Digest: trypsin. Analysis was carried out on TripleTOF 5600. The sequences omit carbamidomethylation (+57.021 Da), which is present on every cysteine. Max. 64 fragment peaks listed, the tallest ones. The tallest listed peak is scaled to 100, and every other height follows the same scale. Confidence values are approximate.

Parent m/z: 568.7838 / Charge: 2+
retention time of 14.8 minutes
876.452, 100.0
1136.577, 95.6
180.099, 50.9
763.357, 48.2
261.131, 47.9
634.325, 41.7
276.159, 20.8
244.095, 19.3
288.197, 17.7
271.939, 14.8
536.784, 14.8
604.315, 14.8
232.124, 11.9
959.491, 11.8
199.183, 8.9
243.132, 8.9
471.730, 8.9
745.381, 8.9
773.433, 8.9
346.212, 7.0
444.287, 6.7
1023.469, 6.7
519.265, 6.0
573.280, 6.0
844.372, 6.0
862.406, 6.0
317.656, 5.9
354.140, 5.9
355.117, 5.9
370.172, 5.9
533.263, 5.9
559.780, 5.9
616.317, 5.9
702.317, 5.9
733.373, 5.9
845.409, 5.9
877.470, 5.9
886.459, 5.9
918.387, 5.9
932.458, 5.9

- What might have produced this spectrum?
  1. LM[Oxidation]LETQETR (prob. 99%)

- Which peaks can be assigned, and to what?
    243.13 internal LE
  261.13 b2
  317.66 y5++
  346.21 a3
  533.26 y4
  536.78 precursor-CH4SO++
  559.78 precursor-H2O++
  634.33 y5
  763.36 y6
  844.37 b7-NH3
  876.45 y7
  1023.47 y8